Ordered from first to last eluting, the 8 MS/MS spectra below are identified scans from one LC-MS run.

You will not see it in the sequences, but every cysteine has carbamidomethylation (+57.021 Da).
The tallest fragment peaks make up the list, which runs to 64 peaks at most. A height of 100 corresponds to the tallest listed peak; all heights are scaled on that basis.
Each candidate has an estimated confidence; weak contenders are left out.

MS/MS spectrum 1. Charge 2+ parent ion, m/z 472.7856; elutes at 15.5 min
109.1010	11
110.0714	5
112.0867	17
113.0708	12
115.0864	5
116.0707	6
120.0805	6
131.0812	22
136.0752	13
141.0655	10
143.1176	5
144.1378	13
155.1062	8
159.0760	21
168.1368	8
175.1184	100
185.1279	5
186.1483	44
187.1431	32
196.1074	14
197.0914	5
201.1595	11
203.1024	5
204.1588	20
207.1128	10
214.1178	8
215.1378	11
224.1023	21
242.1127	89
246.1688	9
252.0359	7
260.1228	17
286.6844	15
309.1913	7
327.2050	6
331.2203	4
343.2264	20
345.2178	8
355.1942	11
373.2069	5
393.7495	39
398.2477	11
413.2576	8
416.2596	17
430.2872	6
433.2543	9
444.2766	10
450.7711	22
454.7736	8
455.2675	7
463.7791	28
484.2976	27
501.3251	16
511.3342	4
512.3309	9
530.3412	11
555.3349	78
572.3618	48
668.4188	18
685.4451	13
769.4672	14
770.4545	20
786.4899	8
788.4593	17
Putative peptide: GTTIAAVRR (confidence 0.99)
Fragment annotation: 175.12: y1 +R, 331.22: y2 +R, 430.29: y3 +V, 501.33: y4 +A, 572.36: y5 +A, 286.68: y5 2+, 685.45: y6 +I, 343.23: y6 2+, 786.49: y7 +T, 393.75: y7 2+, 444.28: y8 2+ +T, 159.08: b2 +GT, 260.12: b3 +T, 373.21: b4 +I, 770.45: b8, 413.26: y3-NH3, 484.30: y4-NH3, 555.33: y5-NH3, 668.42: y6-NH3, 769.47: y7-NH3, 141.07: b2-H2O, 242.11: b3-H2O, 355.19: b4-H2O, 131.08: a2, 463.78: prec-H2O 2+, 185.13: internal-IA, 187.14: internal-TI-CO, 203.10: internal-TT, 215.14: internal-TI, 398.25: internal-AAVR, 112.09: immonium R-NH3

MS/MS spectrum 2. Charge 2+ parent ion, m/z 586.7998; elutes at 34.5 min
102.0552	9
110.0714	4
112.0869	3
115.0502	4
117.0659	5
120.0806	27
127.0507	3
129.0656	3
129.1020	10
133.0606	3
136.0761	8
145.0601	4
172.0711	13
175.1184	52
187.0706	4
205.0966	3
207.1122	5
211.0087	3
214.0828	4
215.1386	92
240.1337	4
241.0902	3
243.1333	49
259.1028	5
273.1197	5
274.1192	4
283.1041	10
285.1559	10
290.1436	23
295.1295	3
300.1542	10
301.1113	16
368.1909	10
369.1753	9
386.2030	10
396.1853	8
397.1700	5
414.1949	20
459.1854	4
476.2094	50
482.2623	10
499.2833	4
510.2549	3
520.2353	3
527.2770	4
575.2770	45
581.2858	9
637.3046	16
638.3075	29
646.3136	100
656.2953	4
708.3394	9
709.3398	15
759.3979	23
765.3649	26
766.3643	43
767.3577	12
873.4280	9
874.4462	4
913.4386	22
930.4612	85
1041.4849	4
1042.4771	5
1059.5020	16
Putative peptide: LEGNIAVGEDR (confidence 0.99)
Fragment annotation: 175.12: y1 +R, 290.14: y2 +D, 476.21: y4 +GE, 575.28: y5 +V, 646.31: y6 +A, 759.40: y7 +I, 930.46: y9 +GN, 1059.50: y10 +E, 243.13: b2 +LE, 300.15: b3 +G, 414.19: b4 +N, 527.28: b5 +I, 273.12: y2-NH3, 459.19: y4-NH3, 913.44: y9-NH3, 1041.48: y10-H2O, 1042.48: y10-NH3, 396.19: b4-H2O, 397.17: b4-NH3, 510.25: b5-NH3, 581.29: b6-NH3, 215.14: a2, 386.20: a4, 499.28: a5, 172.07: internal-GN, 187.07: internal-EG, 283.10: internal-EGN-H2O, 285.16: internal-GNI, 301.11: internal-EGN, 102.06: immonium E, 112.09: immonium R-NH3

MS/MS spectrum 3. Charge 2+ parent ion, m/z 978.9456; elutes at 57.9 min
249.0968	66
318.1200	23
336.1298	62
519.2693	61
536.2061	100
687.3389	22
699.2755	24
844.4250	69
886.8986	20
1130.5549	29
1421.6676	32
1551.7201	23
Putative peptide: (-17.03)-QHSAEYQSQAPIDLACR (confidence 0.99)
Fragment annotation: 519.27: y4, 844.43: y7 +PID, 1130.55: y10 +SQA, 1421.67: y12 +YQ, 249.10: b2 +(-17.03)-QH, 336.13: b3 +S, 536.21: b5 +AE, 699.28: b6 +Y, 1551.72: b14, 318.12: b3-H2O

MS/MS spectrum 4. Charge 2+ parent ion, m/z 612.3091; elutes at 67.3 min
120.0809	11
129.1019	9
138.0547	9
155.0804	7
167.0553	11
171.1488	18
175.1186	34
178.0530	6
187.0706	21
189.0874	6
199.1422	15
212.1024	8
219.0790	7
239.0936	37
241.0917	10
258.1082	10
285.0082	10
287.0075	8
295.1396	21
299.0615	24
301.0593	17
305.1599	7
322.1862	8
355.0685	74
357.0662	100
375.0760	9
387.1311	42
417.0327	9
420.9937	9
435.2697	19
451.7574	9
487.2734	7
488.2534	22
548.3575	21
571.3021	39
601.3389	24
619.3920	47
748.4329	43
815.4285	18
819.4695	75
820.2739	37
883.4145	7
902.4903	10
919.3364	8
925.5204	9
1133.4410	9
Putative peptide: EGAM(+15.99)AEALLFR (confidence 0.99)
Fragment annotation: 175.12: y1 +R, 322.19: y2 +F, 435.27: y3 +L, 548.36: y4 +L, 619.39: y5 +A, 748.43: y6 +E, 819.47: y7 +A, 187.07: b2 +EG, 258.11: b3 +A, 305.16: y2-NH3, 387.13: b4-H2O, 120.08: immonium F

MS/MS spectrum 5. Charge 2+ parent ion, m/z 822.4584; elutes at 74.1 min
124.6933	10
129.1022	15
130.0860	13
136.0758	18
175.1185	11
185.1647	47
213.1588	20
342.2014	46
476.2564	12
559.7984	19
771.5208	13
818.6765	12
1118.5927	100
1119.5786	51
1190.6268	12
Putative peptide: VIELAPAPHLDAELR (confidence 0.90)
Fragment annotation: 175.12: y1 +R, 1118.59: y10, 559.80: y10 2+, 213.16: b2 +VI, 342.20: b3 +E, 185.16: a2

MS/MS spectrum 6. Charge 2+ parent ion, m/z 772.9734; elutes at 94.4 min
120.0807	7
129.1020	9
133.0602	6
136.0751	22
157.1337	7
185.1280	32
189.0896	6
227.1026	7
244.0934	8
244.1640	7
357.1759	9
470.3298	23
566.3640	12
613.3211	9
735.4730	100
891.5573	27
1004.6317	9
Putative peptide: IALDQLGVPPAPILK (confidence 0.90)
Fragment annotation: 470.33: y4, 735.47: y7 +PPA, 891.56: y9 +GV, 1004.63: y10 +L, 185.13: b2 +IA, 129.10: y1-H2O, 157.13: a2, 357.18: internal-LDQ

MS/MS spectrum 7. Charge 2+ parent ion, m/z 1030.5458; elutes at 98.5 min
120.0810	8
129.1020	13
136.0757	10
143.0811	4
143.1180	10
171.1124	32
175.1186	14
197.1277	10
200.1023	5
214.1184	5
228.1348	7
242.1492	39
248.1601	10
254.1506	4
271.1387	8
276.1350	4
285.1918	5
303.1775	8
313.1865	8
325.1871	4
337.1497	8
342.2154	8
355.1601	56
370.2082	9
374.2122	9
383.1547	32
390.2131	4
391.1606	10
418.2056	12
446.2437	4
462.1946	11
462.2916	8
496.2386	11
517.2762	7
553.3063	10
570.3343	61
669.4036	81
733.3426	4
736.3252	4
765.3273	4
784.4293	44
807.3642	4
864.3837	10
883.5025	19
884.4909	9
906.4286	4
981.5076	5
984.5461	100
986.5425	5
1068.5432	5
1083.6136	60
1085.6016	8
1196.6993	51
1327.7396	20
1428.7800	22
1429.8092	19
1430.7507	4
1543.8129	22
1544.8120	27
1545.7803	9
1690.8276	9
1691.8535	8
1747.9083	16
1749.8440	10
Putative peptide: VAAAGFDTMLVTVDVPVAGAR (confidence 0.99)
Fragment annotation: 175.12: y1 +R, 303.18: y3 +GA, 374.21: y4 +A, 570.33: y6 +PV, 669.40: y7 +V, 784.43: y8 +D, 883.50: y9 +V, 984.55: y10 +T, 1083.61: y11 +V, 1196.70: y12 +L, 1327.74: y13 +M, 1428.78: y14 +T, 1543.81: y15 +D, 1747.91: y17 +GF, 171.11: b2 +VA, 242.15: b3 +A, 313.19: b4 +A, 370.21: b5 +G, 517.28: b6 +F, 864.38: b9 +DTM, 553.31: y6-NH3, 143.12: a2, 285.19: a4, 342.22: a5, 143.08: internal-AA, 197.13: internal-VP, 200.10: internal-AAG, 214.12: internal-AAA, 228.13: internal-VAG, 271.14: internal-AAAG, 276.14: internal-AGF, 325.19: internal-PVAG, 391.16: internal-AGFD, 120.08: immonium F, 1544.81: y15 iso1

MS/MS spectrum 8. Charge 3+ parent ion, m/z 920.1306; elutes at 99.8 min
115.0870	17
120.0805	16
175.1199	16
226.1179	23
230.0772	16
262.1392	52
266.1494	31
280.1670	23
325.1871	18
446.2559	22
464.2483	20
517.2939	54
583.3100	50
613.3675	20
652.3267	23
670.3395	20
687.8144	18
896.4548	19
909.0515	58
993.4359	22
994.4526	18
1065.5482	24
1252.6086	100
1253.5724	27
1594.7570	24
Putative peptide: PSPTVTSPQVAVNDIGSSEDFLAAIDK (confidence 0.90)
Fragment annotation: 262.14: y2 +DK, 446.26: y4 +AI, 517.29: y5 +A, 1252.61: y12, 1594.76: y15 +NDI, 583.31: b6, 670.34: b7 +S, 1065.55: b11, 613.37: y6-NH3, 464.25: b5-H2O, 652.33: b7-H2O, 226.12: internal-PQ, 230.08: internal-ND, 325.19: internal-PQV, 120.08: immonium F

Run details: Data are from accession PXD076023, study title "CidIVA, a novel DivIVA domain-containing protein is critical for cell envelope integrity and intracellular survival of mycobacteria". FLAG immunoprecipitation from cell lysates; reduction with TCEP, alkylation with iodoacetamide, trypsin digestion 16 h at 37 °C, C18 cleanup; LC-MS/MS on Orbitrap, Proteome Discoverer results. Recorded for this sample: organism: Mycobacterium smegmatis; material: cell lysate immunoprecipitate; treatment: anti-FLAG pull-down; time: 12 h growth. The peptides result from digestion with trypsin. The spectra come from orbitrap, and fragmentation was by HCD.